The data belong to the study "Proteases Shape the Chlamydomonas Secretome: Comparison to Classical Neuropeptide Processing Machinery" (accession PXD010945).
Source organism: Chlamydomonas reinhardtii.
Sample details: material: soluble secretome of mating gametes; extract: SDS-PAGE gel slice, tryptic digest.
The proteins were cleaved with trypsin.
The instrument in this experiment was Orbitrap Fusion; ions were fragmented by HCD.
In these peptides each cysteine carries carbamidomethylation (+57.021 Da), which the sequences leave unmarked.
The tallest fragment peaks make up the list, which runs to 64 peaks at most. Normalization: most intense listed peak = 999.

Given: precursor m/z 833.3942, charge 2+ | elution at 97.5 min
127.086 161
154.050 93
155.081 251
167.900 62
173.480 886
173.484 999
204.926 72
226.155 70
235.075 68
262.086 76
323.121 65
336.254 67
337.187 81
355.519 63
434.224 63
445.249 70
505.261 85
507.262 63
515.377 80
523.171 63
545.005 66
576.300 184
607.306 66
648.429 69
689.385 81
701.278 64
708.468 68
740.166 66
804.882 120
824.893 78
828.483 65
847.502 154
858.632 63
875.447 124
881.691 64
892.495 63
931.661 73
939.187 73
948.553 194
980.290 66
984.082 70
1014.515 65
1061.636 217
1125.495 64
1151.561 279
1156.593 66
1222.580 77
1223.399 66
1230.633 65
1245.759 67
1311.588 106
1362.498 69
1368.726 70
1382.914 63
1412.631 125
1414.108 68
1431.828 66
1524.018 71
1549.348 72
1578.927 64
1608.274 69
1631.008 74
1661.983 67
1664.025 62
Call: GPVTCFEDALAADTAK 99%
Chemical formula: C71H112N18O26S; Error: +1.4 ppm; Explained intensity: 24%; Bond coverage: 10 of 15; Protein: Glutamate-1-semialdehyde 2,1-aminomutase, chloroplastic (GSA, Q39566); Order taken from the database: F6-E7, D8-A9, D13-K16
Labelled peaks: y4 at 434.224, y5 +A at 505.261, y6 +A at 576.300, y7 +L at 689.385, y9 +DA at 875.447, y11 +FE at 1151.561, y12 +C at 1311.588, y13 +T at 1412.631, y15^2+ +PV at 804.882, b2 +GP at 155.081, b4-18 at 337.187, a2 at 127.086, a3 at 226.155
Another precursor seems to contribute: SM(ox)GEALITPTVIYVR [z=2] - b2 at 235.075, y7 at 847.502, y8 at 948.553, y9 at 1061.636, y11 at 1245.759, y13 at 1431.828